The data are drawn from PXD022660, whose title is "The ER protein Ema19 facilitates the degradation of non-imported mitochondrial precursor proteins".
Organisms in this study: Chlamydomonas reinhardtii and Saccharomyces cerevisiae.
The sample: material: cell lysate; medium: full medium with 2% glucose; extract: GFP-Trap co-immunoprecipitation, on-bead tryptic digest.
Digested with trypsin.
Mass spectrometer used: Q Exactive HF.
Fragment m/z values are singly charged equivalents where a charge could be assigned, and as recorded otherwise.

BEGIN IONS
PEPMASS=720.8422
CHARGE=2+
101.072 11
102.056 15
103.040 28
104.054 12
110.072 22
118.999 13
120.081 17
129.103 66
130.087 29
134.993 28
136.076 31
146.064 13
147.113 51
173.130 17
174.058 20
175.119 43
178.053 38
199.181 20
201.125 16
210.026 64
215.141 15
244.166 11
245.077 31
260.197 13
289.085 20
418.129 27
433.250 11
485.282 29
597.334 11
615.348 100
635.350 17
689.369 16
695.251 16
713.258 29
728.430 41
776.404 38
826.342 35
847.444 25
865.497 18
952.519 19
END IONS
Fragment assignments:
147.11,y1
260.20,y2
615.35,y6
728.43,y7
865.50,y8
433.25,y8(2+)
952.52,y9
174.06,b1
289.09,b2
418.13,b3
713.26,b6
826.34,b7
129.10,y1-H2O
130.09,y1-NH3
597.33,y6-H2O
695.25,b6-H2O
146.06,a1
173.13,internal SL-CO
201.13,internal SL
245.08,internal DE
102.06,imm E
104.05,imm M
110.07,imm H
Ranking:
1. (+42.01)-MDEASHLPNGSLK: firm, 99%
PTMs: acetylation on the N-terminus
Formula: C60H97N17O22S
Mass error: -1.1 ppm
Bonds covered: 9 of 12
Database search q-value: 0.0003
Protein match: Spindle pole body component 110 (SPC110, P32380)
Residues: 1-13
Protein's organism: Saccharomyces cerevisiae
Observed mass: 1439.670 Da
Order taken from the database: P8-S11